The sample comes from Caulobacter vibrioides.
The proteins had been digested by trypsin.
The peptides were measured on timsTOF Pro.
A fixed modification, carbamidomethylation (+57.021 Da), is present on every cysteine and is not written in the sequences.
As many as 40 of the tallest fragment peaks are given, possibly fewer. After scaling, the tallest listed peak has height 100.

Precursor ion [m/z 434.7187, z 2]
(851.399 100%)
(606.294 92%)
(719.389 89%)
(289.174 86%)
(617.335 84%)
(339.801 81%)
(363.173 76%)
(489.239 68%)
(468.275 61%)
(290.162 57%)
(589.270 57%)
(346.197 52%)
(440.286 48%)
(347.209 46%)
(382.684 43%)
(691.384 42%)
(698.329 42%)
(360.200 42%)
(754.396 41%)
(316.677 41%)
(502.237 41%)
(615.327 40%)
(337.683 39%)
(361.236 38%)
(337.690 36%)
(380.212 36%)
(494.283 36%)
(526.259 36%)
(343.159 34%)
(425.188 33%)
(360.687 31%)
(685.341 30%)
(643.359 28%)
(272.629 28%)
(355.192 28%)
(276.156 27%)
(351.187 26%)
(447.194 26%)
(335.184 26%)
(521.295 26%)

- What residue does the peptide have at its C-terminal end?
  It is methionine (M).

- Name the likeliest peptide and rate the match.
  NHKPEIM
ID confidence: 0.95

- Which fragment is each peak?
  351.187 is b6-H2O++ | 360.200 is b6++ | 363.173 is b3-NH3 | 380.212 is b3 | 489.239 is y4 | 589.270 is b5-NH3 | 606.294 is b5 | 617.335 is y5 | 719.389 is b6 | 754.396 is y6